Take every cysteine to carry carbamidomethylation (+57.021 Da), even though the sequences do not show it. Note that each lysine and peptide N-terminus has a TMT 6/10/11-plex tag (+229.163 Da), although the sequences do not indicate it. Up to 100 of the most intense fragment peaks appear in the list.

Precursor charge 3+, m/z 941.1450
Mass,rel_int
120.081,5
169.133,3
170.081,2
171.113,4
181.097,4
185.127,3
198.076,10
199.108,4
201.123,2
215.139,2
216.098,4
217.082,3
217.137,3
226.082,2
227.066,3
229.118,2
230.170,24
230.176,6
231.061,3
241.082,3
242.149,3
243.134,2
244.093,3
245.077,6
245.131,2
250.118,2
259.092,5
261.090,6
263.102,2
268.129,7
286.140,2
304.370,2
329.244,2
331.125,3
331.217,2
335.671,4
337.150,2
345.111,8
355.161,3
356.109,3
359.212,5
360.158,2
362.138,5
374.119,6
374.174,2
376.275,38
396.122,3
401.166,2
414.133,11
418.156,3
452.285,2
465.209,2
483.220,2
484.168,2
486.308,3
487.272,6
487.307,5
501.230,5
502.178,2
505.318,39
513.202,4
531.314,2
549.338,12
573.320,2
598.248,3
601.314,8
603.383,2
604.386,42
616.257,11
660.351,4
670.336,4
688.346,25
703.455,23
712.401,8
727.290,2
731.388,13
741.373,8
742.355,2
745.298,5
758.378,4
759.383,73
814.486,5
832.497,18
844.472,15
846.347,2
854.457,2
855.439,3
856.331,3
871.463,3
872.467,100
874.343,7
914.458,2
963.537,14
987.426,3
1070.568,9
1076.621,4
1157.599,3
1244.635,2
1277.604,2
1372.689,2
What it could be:
1. EQNSALPTSSQDEELMEVVEK	99%
Monoisotopic mass: 2820.4105 Da
Precursor error: +1.0 ppm
Share of listed intensity explained: 80%
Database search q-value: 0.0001
Order taken from the database: P7-T8, D12-E14
Peak assignments: int PT-CO = 171.11, int PT-H2O = 181.10, int AL = 185.13, int PT = 199.11, int EV-CO = 201.12, int EL-CO = 215.14, int SQ = 216.10, int DE-CO = 217.08, int LM-CO = 217.14, int DE-H2O = 227.07, int EV = 229.12, cleaved tag = 230.17, int EE-H2O = 241.08, int EL = 243.13, int QD = 244.09, int DE = 245.08, int LM = 245.13, int EE = 259.09, int ME = 261.09, int PTS-H2O = 268.13, int PTS = 286.14, int SQD = 331.13, a1 = 331.22, int DEE-H2O = 356.11, b1 = 359.21, int MEV = 360.16, int DEE = 374.12, int ELM = 374.17, y1 = 376.28, int SSQD = 418.16, b2 = 487.27, y2-H2O = 487.31, int PTSSQ = 501.23, int QDEE = 502.18, y2 = 505.32, a3 = 573.32, b3 = 601.31, y3 = 604.39, int PTSSQD = 616.26, a4 = 660.35, b4-H2O = 670.34, b4 = 688.35, y4 = 703.46, a5 = 731.39, b5-H2O = 741.37, b5-NH3 = 742.36, b5 = 759.38, y5-H2O = 814.49, y5 = 832.50, a6 = 844.47, b6-H2O = 854.46, b6-NH3 = 855.44, b6 = 872.47, y6 = 963.54, b8 = 1070.57, y7 = 1076.62, b9 = 1157.60, b10 = 1244.64, b11 = 1372.69

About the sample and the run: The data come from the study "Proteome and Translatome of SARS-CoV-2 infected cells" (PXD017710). Derived from Homo sapiens. Sample details: run type: fraction series; material: cells; fraction: 1. Protease for the digest: trypsin. The peptide ions were fragmented by HCD; the mass spectrometer was Q Exactive HF.